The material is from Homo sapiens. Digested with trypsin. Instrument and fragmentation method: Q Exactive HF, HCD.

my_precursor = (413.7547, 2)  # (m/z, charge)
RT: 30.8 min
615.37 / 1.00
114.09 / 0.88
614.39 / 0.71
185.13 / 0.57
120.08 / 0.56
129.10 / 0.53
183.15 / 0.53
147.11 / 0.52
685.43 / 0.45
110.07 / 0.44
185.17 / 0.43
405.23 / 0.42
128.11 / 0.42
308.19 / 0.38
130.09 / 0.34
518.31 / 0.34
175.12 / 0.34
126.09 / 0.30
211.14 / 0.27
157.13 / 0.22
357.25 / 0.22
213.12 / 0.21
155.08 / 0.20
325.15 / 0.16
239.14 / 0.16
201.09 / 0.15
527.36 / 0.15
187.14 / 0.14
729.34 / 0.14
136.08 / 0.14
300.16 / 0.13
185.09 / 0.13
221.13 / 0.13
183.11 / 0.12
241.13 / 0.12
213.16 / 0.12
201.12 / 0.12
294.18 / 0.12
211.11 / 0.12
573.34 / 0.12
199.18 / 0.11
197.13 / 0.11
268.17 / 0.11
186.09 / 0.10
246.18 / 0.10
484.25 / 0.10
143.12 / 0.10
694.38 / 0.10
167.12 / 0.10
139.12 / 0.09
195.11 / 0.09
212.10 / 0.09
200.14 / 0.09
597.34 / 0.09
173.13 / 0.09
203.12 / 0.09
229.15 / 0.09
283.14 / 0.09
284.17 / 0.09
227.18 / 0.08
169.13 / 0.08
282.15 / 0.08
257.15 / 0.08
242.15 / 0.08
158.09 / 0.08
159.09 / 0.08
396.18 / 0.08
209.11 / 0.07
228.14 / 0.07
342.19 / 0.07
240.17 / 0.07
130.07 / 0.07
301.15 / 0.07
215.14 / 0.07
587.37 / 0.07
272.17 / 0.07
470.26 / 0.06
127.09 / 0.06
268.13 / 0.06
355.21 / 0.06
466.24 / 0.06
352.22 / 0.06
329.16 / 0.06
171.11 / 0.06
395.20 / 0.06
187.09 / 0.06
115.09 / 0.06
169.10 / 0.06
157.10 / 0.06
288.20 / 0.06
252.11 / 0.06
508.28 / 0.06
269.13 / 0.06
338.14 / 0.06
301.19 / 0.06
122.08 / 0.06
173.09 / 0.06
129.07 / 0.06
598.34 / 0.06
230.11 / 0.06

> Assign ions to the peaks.
y1 +K (147.11); y3 +PI (357.25); y5 +LG (527.36); y6 +S (614.39); y7 +A (685.43); b2 +(+42.01)-VA (213.12); b3 +S (300.16); b5 +LG (470.26); y1-H2O (129.10); y1-NH3 (130.09); b2-H2O (195.11); b3-H2O (282.15); a1 (114.09); a2 (185.13); internal-LGP (268.17)

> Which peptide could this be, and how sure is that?
(+42.01)-VASLGPIK
Confidence: 0.85
Other contenders: other (0.15)